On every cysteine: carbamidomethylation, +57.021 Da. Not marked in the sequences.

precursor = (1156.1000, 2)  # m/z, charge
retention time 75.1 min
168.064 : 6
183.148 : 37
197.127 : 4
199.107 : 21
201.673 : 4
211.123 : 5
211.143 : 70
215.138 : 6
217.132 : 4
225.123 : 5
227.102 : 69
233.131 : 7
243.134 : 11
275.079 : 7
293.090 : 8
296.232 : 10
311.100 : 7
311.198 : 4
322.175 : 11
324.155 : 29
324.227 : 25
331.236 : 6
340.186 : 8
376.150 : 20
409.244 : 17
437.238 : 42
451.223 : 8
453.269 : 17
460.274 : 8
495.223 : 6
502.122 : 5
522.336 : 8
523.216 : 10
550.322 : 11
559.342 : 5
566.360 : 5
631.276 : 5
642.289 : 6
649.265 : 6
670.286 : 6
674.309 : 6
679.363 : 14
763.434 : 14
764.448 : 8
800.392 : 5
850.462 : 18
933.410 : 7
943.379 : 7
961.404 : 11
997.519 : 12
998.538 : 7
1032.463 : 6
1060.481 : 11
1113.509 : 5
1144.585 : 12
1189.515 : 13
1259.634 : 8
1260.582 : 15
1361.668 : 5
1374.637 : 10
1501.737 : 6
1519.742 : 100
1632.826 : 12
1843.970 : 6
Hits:
1. ELPEPLIPYDFFSGFVEAIK | 99%
PTMs: none
Share of listed intensity explained: 49%
Bond coverage: 12 of 19
Residues the ladder does not order: E1-L2, E4-L6, P8-Y9, G14-F15, A18-K20
Labelled peaks:
y_3 331.24
y_4 460.27
y_5 559.34
y_7 763.43
y_8 850.46
y_9 997.52
y_10 1144.59
y_11 1259.63
y_13 1519.74
y_14 1632.83
b_2 243.13
b_3 340.19
b_6 679.36
y_13-H2O 1501.74
b_2-H2O 225.12
b_3-H2O 322.18
b_4-H2O 451.22
a_2 215.14
int. PEP 324.16
int. PLI 324.23
int. PYD 376.15
int. LPEP 437.24
int. EPLI 453.27
int. PYDF 523.22
int. PEPLI 550.32
int. PYDFF 670.29

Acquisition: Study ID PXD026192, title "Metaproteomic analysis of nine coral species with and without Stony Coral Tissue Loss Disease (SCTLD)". Recorded for this sample: organism: Meandrina meandrites; material: coral nubbin (tissue with skeleton). The peptides come from proteins digested with trypsin. Mass spectrometer: Orbitrap Fusion Lumos.